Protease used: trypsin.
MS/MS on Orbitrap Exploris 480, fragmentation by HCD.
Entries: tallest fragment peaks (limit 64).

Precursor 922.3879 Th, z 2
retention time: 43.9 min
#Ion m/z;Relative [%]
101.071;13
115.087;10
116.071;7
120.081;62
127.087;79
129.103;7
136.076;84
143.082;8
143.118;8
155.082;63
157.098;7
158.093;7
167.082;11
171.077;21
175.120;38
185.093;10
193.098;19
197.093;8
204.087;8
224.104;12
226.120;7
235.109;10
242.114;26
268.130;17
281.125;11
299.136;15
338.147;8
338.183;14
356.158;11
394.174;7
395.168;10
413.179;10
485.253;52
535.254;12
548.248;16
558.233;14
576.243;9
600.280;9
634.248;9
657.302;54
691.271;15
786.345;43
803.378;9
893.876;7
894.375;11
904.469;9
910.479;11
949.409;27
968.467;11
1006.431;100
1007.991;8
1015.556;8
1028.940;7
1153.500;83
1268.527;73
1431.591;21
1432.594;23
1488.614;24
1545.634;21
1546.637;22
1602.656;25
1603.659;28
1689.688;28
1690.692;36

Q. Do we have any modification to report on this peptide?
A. None.

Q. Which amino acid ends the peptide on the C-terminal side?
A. Arginine, R.

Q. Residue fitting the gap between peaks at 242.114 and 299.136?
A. The match is glycine (G): gap 57.022, residue mass 57.021.

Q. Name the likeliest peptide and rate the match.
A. GPSGGGYDFGYEGDFYR
Confidence in the match: 99%
Close rivals: -

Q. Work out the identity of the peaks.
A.
ion	m/z
y8	1006.431
immonium Y	136.076
y9	1153.500
a2	127.087
y10	1268.527
b2	155.082
immonium F	120.081
y5	657.302
y3	485.253
y6	786.345
y1	175.120
y15 13C	1690.692
y14 13C	1603.659
y15	1689.688
y7	949.409
b3	242.114
y14	1602.656
y12	1488.614
y11 13C	1432.594
y13 13C	1546.637
y11	1431.591
y13	1545.634
a7	548.248
b4	299.136
b8	691.271
b7-18	558.233
y2	338.183
b3-18	224.104
int PS-18	167.082
y16^2 13C	894.375
b5	356.158
b4-18	281.125
b6-18	395.168
b6	413.179
int PS	185.093
y4	600.280
b7	576.243
b5-18	338.147
y16^2	893.876
y1-17	158.093
int PS-28	157.098

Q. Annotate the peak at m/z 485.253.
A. m/z 485.253: y3, the last 3 residues (FYR), charge 1+.

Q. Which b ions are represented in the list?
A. b2, b3, b4, b5, b6, b7 and b8.

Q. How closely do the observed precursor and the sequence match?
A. That is an error of +6.9 ppm, since the calculated m/z is 922.3815.

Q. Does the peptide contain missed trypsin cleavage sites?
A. It has none.